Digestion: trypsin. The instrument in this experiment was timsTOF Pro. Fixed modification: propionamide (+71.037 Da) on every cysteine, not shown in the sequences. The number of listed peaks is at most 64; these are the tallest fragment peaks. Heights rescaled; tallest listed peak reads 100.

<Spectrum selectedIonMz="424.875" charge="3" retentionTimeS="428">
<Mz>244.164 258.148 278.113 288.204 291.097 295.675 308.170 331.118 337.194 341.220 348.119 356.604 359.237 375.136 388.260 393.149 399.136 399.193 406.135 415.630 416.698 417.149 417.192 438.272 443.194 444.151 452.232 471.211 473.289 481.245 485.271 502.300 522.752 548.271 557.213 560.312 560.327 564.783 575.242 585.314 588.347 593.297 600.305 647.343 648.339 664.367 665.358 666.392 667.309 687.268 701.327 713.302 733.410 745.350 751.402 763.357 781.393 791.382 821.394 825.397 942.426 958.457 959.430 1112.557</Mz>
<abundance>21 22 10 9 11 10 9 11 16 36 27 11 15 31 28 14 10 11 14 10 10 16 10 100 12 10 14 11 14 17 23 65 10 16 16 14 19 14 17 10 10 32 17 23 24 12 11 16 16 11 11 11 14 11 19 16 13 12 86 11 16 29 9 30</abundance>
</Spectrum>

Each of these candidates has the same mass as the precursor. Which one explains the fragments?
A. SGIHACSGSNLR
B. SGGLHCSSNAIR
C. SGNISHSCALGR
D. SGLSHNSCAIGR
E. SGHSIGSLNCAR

B
The number of matched b and y ions is 4 for A, 11 for B, 2 for C, 4 for D and 3 for E.

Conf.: confident, 99%
Peaks accounted for: 288.204 -> y2, 308.170 -> internal GLH, 359.237 -> y3, 452.232 -> b5, 471.211 -> y8-NH3++, 473.289 -> y4, 560.312 -> y5, 564.783 -> y10++, 593.297 -> y11++, 647.343 -> y6, 713.302 -> b7, 821.394 -> y7, 958.457 -> y8